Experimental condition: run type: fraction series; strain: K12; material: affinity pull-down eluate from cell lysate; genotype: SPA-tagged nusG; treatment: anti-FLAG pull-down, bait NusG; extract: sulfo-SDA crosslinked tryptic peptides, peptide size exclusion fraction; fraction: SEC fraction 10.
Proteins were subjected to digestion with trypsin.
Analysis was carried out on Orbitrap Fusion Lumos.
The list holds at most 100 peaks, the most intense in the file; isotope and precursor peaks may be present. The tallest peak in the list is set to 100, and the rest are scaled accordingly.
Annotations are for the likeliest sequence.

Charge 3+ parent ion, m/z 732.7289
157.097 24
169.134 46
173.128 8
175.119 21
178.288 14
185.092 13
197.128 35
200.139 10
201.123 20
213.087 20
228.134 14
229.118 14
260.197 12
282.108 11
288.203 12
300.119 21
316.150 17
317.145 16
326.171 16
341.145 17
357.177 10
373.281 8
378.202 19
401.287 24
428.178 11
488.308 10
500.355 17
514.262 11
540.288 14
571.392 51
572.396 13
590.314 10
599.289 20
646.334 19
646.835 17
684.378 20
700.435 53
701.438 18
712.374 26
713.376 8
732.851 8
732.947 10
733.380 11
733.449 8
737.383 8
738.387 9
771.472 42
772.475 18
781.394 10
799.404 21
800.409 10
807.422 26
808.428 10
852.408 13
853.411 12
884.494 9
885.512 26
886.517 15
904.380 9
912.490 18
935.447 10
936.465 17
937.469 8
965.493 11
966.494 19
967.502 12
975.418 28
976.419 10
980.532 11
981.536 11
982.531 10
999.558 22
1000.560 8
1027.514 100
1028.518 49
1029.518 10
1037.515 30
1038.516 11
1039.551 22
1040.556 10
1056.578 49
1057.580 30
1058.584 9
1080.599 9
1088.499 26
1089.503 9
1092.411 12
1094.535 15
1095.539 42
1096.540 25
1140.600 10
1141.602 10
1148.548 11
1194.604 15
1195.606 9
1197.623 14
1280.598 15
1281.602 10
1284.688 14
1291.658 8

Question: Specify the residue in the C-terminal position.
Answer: Arginine, R.

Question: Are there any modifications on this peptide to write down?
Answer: Nope.

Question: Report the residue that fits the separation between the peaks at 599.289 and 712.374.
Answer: The gap is 113.085, which matches leucine or isoleucine (L/I), residue mass 113.084.

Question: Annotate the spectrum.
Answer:
y1+	175.119
y2+	288.203
y3+	401.287
y4+	500.355
y5+	571.392
y6+	700.435
y7+	771.472
y8+	885.512
y9+	999.558
y10+	1056.578
y12+	1284.688
b5+	599.289
b6+	712.374
b7+	799.404
b8+	912.490
b9+	1027.514
b9++	514.262
b10+	1140.600
b11+	1197.623
y10-NH3+	1039.551
b7-H2O+	781.394
b11-H2O++	590.314
a6+	684.378
a8+	884.494
IS-CO internal	173.128
NI-CO internal	200.139
IS internal	201.123
NI internal	228.134
LD internal	229.118
SLD internal	316.150
y5+ M+1	572.396
y6+ M+1	701.438
b6+ M+1	713.376
y7+ M+1	772.475
b7+ M+1	800.409
y8+ M+1	886.517
y9+ M+1	1000.560
b9+ M+1	1028.518
b9+ M+2	1029.518
y10-NH3+ M+1	1040.556
y10+ M+1	1057.580
y10+ M+2	1058.584
b10+ M+1	1141.602

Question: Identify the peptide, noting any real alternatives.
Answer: VNRDNISLDLGNNAEAVILR (secure, 99%)